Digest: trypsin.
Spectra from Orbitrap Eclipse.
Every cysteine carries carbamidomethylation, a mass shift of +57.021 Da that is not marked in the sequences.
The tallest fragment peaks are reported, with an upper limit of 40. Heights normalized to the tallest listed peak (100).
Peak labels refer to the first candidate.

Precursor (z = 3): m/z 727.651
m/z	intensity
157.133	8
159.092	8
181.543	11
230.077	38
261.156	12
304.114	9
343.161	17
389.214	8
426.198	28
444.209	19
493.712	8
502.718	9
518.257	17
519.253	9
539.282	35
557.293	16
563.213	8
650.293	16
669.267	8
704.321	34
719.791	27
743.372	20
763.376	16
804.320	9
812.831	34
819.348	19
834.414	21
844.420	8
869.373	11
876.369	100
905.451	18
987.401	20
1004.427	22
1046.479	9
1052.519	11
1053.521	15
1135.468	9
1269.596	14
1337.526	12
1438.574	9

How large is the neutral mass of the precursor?
It is 2179.931 Da, since (m/z − 1.00728) × 3 gives that value.

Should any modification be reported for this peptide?
No reportable modification.

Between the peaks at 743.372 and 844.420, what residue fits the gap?
The separation is 101.048, consistent with threonine (T) at residue mass 101.048.

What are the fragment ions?
261.16 = y_2, 389.21 = y_3, 518.26 = y_4, 704.32 = y_6, 819.35 = y_7, 876.37 = y_8, 1004.43 = y_9, 502.72 = y_9²⁺, 1135.47 = y_10, 1337.53 = y_12, 669.27 = y_12²⁺, 1438.57 = y_13, 719.79 = y_13²⁺, 812.83 = y_14²⁺, 869.37 = y_15²⁺, 230.08 = b_2, 343.16 = b_3, 444.21 = b_4, 557.29 = b_5, 743.37 = b_6, 844.42 = b_7, 1046.48 = b_9, 987.40 = y_9-NH3, 493.71 = y_9-H2O²⁺, 804.32 = y_14-NH3²⁺, 426.20 = b_4-H2O, 539.28 = b_5-H2O, 304.11 = internal TSD, 159.09 = imm. W

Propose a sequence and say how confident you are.
- DNLTLWTSDMQGDGEEQNK - 99%